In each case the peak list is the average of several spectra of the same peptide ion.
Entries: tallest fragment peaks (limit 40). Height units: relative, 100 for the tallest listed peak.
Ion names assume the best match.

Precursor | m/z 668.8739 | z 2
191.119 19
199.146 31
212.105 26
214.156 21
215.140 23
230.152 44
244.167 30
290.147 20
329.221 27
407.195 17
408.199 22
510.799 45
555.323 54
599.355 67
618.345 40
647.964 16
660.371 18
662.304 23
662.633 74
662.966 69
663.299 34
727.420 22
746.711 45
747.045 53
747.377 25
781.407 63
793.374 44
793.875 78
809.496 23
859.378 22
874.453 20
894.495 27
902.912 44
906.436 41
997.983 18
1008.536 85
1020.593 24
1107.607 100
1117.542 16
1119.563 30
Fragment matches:
618.345 y5
781.407 y6
894.495 y7
1008.536 y8
1107.607 y9
230.152 b2
329.221 b3
660.371 prec-NH3 2+
Top candidate: TKVNLYALMQR 0.99
Formula: C59H101N17O16S | Explained intensity: 27% | Bonds covered: 5 of 10 | Taxon: Escherichia coli | Stretches of unproven order: T1-K2, A7-R11

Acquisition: Species sampled: Escherichia coli. Fragmentation | HCD.